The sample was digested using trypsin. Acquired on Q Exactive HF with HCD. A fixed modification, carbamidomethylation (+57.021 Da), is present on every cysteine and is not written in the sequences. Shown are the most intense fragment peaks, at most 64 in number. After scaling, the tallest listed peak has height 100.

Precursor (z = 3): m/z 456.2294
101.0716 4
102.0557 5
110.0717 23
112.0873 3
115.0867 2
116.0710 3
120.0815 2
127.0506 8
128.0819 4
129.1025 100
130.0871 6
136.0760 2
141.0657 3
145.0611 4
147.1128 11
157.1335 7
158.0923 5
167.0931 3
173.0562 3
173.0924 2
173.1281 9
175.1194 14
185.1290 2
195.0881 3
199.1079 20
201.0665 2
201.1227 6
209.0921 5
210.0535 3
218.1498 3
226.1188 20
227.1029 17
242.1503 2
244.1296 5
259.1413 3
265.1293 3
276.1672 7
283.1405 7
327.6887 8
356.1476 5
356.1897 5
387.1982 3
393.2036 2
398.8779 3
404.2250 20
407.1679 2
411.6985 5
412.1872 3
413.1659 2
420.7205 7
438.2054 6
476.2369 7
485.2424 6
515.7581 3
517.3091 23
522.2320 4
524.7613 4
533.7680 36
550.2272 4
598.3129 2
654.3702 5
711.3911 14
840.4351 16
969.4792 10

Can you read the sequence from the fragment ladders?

For precursor m/z 456.2294 and charge 3+: neutral mass 1365.666 Da.

Starting from water plus a proton (19.018), the y series reads from the C-terminus:
y1 175.1194: +156.1016 = R
y2 276.1672: +101.0478 = T
y3 404.2250: +128.0578 = Q
y4 517.3091: +113.0841 = L/I
y5 654.3702: +137.0611 = H
y6 711.3911: +57.0209 = G
y7 840.4351: +129.0440 = E
y8 969.4792: +129.0441 = E
What is left from the last y ion to MH+: 397.19 = an unresolved gap

That gives [gap 397.19]EEGHLQTR; these steps do not settle the rest. L = Leu or Ile.

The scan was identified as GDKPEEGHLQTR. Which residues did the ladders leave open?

397.19 Da is GDKP, whose residues add up to 397.196.
The whole peptide comes to 1365.664 Da, against 1365.666 measured.

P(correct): 0.99
Annotation: 175.1194 -> y1 | 276.1672 -> y2 | 404.2250 -> y3 | 517.3091 -> y4 | 654.3702 -> y5 | 327.6887 -> y5++ | 711.3911 -> y6 | 840.4351 -> y7 | 420.7205 -> y7++ | 969.4792 -> y8 | 485.2424 -> y8++ | 533.7680 -> y9++ | 398.8779 -> y10+++ | 173.0562 -> b2 | 158.0923 -> y1-NH3 | 259.1413 -> y2-NH3 | 387.1982 -> y3-NH3 | 476.2369 -> y8-H2O++ | 524.7613 -> y9-H2O++ | 283.1405 -> b3-H2O | 145.0611 -> a2 | 167.0931 -> GH-CO internal | 195.0881 -> GH internal | 199.1079 -> PE-CO internal | 209.0921 -> PE-H2O internal | 227.1029 -> PE internal | 242.1503 -> LQ internal | 244.1296 -> DK internal | 356.1476 -> PEE internal | 413.1659 -> PEEG internal | 550.2272 -> PEEGH internal | 101.0716 -> imm Q | 102.0557 -> imm E | 110.0717 -> imm H | 112.0873 -> imm R-NH3